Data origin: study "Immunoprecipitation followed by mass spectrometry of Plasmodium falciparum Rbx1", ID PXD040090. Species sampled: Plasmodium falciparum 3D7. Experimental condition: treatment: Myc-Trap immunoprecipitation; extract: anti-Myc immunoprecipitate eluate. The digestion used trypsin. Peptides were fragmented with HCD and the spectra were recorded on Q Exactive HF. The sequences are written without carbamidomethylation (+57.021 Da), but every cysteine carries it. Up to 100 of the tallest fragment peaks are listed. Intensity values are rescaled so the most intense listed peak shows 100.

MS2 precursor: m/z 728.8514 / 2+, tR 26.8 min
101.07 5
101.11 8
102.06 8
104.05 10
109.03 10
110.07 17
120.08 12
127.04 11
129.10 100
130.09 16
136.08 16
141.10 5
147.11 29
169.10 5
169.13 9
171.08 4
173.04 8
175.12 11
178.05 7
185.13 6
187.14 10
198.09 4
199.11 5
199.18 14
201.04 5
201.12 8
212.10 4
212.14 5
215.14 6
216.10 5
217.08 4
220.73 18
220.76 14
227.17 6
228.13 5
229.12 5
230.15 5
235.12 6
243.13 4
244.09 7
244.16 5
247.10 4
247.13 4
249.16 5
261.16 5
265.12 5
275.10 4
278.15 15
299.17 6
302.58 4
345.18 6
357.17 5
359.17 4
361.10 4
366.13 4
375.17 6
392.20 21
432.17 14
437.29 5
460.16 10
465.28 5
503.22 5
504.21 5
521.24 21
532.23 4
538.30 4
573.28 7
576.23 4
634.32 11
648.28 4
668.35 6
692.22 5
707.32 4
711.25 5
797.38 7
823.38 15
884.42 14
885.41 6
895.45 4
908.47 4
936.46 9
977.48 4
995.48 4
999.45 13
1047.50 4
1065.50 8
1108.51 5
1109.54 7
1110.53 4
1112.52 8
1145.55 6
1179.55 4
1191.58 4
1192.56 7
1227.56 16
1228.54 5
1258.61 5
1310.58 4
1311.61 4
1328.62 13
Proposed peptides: {"KTDLDSYIENMK": "confident, 99%"}
Precursor mass error: -2.3 ppm | Explained intensity: 48% | Cleavages seen: 10 of 11 | Precursor neutral mass: 1455.688 Da
Peak labels: 101.11: a1, 102.06: imm(E), 104.05: imm(M), 129.10: y1-H2O, 130.09: y1-NH3, 136.08: imm(Y), 147.11: y1, 212.14: b2-H2O, 230.15: b2, 278.15: y2, 345.18: b3, 357.17: internal IEN, 366.13: internal DSY, 375.17: y3-NH3, 392.20: y3, 503.22: y4-H2O, 504.21: y4-NH3, 521.24: y4, 573.28: b5, 634.32: y5, 797.38: y6, 823.38: b7, 884.42: y7, 908.47: a8, 936.46: b8, 999.45: y8, 1047.50: b9-H2O, 1065.50: b9, 1112.52: y9, 1179.55: b10, 1227.56: y10, 1310.58: b11